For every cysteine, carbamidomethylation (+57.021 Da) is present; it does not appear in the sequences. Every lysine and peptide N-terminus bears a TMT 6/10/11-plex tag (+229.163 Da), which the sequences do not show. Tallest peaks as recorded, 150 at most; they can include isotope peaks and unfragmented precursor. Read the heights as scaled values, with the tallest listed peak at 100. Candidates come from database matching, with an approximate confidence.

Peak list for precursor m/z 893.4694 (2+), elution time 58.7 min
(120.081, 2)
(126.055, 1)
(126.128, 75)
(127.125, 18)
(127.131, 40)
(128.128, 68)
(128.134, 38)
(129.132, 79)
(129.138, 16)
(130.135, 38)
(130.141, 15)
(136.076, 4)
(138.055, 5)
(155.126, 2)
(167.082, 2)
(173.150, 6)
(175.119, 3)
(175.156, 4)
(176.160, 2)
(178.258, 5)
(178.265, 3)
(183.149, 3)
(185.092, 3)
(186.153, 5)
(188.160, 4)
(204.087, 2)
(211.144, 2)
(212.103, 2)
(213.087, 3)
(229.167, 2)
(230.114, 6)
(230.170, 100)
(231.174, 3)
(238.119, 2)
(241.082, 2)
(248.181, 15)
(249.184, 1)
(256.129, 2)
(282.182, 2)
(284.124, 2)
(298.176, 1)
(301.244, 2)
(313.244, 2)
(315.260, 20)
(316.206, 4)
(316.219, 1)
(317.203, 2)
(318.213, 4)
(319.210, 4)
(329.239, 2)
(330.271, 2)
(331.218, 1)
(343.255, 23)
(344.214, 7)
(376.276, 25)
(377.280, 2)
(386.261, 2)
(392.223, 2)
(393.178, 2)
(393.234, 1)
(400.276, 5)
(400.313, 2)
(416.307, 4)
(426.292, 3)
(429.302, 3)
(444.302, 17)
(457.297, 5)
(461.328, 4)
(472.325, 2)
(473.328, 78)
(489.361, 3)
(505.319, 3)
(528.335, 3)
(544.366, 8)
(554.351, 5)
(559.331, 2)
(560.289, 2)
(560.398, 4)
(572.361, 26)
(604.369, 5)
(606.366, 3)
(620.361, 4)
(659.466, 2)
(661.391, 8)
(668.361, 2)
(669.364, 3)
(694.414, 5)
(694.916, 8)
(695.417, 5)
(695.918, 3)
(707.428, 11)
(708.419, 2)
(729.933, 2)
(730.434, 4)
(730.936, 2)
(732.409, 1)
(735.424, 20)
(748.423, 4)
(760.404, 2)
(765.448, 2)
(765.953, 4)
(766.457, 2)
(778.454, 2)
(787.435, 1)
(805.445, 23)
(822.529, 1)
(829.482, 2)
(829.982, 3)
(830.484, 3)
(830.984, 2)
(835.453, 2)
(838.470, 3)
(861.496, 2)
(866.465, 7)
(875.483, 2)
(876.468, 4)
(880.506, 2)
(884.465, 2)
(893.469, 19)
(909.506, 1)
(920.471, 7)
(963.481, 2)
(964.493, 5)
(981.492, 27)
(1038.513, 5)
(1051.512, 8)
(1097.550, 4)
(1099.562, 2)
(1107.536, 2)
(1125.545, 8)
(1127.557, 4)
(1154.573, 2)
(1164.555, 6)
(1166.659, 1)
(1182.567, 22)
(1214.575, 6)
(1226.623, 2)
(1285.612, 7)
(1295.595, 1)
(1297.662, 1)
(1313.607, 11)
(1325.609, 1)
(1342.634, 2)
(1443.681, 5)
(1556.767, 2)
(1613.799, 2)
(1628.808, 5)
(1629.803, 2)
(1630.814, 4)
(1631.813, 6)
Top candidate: LTQYMDGSGMPK, 99%
Molecular formula: C72[13C]8H130N16[15N]2O23S2 | Mass error: +2.0 ppm | Intensity explained: 77% | Cleavages seen: 11 of 11 | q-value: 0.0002 | Organism: Cricetulus griseus | Observed mass: 1784.924 Da
Interpreted peaks: tag reporter (126.128), tag reporter (127.125), tag reporter (127.131), tag reporter (128.128), tag reporter (128.134), tag reporter (129.132), tag reporter (129.138), tag reporter (130.135), tag reporter (130.141), immonium Y (136.076), int. TQ-H2O (212.103), int. TQ (230.114), cleaved tag (230.170), cleaved tag isotope (231.174), a1 (315.260), b1 (343.255), y1 (376.276), y1 isotope (377.280), int. TQY (393.178), a2 (416.307), b2-H2O (426.292), b2 (444.302), y2 (473.328), a3 (544.366), b3-H2O (554.351), b3 (572.361), y3 (604.369), y4 (661.391), a4 (707.428), b4 (735.424), y5 (748.423), y6-H2O (787.435), y6 (805.445), a5 (838.470), b5 (866.465), precursor-H2O++ (884.465), precursor++ (893.469), y7 (920.471), b6-H2O (963.481), b6 (981.492), b7 (1038.513), y8 (1051.512), a8 (1097.550), b8-H2O (1107.536), b8 (1125.545), a9 (1154.573), b9-H2O (1164.555), b9 (1182.567), y9 (1214.575), a10 (1285.612), b10-H2O (1295.595), b10 (1313.607), y10-NH3 (1325.609), y10 (1342.634), y11 (1443.681)

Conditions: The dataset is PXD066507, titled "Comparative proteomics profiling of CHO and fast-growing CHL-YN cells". The sample originates from Cricetulus griseus. Conditions of this sample: tmt channels: CHO-K1-IgG cells, CHL-YN-IgG cells, lung tissue (triplicates); fraction: 12. For digestion, trypsin was used. Fragmentation: HCD; instrument: Orbitrap Fusion Lumos.